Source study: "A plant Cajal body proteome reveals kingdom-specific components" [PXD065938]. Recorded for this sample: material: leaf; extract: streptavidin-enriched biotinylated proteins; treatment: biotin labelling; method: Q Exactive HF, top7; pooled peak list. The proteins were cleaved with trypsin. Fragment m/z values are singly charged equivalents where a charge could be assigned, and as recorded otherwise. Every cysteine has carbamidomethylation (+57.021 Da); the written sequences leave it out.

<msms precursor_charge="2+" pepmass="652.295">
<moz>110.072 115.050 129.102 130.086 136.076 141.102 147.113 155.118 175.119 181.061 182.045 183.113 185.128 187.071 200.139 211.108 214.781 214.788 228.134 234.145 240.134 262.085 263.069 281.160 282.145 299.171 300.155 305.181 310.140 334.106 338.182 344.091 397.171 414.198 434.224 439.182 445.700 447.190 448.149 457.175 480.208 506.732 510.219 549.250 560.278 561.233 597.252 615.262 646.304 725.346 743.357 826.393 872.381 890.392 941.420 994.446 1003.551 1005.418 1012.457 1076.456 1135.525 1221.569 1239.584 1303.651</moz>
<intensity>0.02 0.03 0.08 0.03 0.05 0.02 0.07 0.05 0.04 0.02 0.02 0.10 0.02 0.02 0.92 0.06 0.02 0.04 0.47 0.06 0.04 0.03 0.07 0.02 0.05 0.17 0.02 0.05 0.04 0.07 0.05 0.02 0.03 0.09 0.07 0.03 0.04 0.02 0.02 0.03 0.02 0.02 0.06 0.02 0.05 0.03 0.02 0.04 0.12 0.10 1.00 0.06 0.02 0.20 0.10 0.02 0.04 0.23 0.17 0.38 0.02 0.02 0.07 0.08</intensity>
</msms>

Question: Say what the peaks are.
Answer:
129.10	y1-H2O
130.09	y1-NH3
147.11	y1
185.13	LA internal
187.07	AD internal
200.14	a2
211.11	b2-NH3
228.13	b2
234.15	y2
263.07	DM[+15.9949] internal
281.16	b3-H2O
282.15	b3-NH3
299.17	b3
300.16	LAD internal
305.18	y3
310.14	PPD internal
334.11	ADM[+15.9949] internal
397.17	b4-NH3
414.20	b4
434.22	y4
439.18	PPDE internal
445.70	y8²⁺
447.19	LADM[+15.9949] internal
457.18	DM[+15.9949]PP internal
510.22	PPDEA internal
549.25	y5
561.23	b5
597.25	PPDEAS internal
646.30	y6
725.35	y7-H2O
743.36	y7
826.39	y8-CH4SO
872.38	y8-H2O
890.39	y8
941.42	y9-CH4SO
1005.42	y9
1012.46	y10-CH4SO
1076.46	y10

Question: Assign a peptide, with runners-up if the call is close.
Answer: NLADM[+15.9949]PPDEASK
Confidence in the match: 99%

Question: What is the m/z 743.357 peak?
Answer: The ion y7 accounts for m/z 743.357: the last 7 residues (PPDEASK), charge 1+.